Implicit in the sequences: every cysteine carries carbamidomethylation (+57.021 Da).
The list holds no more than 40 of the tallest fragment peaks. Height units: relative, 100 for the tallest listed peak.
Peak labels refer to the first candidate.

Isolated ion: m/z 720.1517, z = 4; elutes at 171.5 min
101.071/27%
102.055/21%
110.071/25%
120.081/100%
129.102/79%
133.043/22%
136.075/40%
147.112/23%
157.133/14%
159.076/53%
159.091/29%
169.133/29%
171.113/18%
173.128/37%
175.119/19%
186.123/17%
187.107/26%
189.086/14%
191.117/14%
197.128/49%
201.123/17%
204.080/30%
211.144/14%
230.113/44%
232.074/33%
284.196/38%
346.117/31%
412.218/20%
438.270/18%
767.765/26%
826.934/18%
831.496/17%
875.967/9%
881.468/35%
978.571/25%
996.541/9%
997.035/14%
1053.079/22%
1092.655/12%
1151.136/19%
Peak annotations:
- 147.112: y1
- 875.967: y15++
- 996.541: y17++
- 1053.079: y18++
- 1151.136: y20++
- 767.765: y20+++
- 159.076: b2
- 230.113: b3
- 129.102: y1-H2O
- 186.123: y2-H2O
- 187.107: y2-NH3
- 438.270: int(PVIQ)
- 101.071: Q immonium
- 102.055: E immonium
- 120.081: F immonium
- 136.075: Y immonium
- 997.035: y17++ M+1
Peptide call: TGAFSIPVIQIVYETLKDQQEGKKGK
Confidence: good
Not ruled out: n/a
Molecular formula: C130H213N33O40
Mass error: +4.5 ppm
Intensity explained: 49%
Protein match: ATP-dependent RNA helicase DDX1 (DDX1, Q92499)
Position in protein: 53-78
Species: Homo sapiens
Measured neutral mass: 2876.578 Da
Order taken from the database: T1-G2, F4-I6, P7-V8, Q10-I11, V12-G25

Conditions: Source species: Homo sapiens. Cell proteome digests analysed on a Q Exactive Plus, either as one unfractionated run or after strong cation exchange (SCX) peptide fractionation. Enzyme: trypsin. MS/MS fragmentation: HCD.